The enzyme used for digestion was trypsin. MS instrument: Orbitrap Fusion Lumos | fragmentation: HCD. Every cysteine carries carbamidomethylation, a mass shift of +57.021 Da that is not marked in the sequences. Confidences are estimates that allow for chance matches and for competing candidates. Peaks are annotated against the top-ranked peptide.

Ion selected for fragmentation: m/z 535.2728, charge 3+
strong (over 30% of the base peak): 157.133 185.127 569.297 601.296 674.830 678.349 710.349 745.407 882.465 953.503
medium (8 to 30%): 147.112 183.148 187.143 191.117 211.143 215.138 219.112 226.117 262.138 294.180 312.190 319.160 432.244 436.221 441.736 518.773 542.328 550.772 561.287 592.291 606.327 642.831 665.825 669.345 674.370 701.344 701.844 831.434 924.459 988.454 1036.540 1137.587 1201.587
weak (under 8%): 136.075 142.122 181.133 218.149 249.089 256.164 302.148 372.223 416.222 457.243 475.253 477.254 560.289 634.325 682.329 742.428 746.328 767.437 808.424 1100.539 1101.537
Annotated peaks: [(147.112, "y1 +K"), (262.138, "y2 +D"), (319.160, "y3 +G"), (432.244, "y4 +L"), (561.287, "y5 +E"), (674.370, "y6 +L"), (745.407, "y7 +A"), (882.465, "y8 +H"), (441.736, "y8 2+"), (953.503, "y9 +A"), (477.254, "y9 2+"), (1100.539, "y10 +M(ox)"), (550.772, "y10 2+"), (1201.587, "y11 +T"), (601.296, "y11 2+"), (674.830, "y12 2+ +F"), (710.349, "y13 2+ +A"), (185.127, "b2 +AL"), (256.164, "b3 +A"), (1036.540, "y10-CH4SO"), (518.773, "y10-CH4SO 2+"), (1137.587, "y11-CH4SO"), (569.297, "y11-CH4SO 2+"), (592.291, "y11-H2O 2+"), (642.831, "y12-CH4SO 2+"), (665.825, "y12-H2O 2+"), (678.349, "y13-CH4SO 2+"), (701.344, "y13-H2O 2+"), (634.325, "b12-H2O 2+"), (157.133, "a2"), (191.117, "internal AF-CO"), (219.112, "internal AF"), (249.089, "internal TM(ox)"), (701.844, "y13-H2O 2+ 13C"), (1101.537, "y10 13C")]
Suggested sequence: ALAFTM(ox)AHALELGDK
Probability: 99%
Mass error: -6.9 ppm | Matched intensity: 74% | Bonds covered: 13 of 14 | Measured neutral mass: 1602.797 Da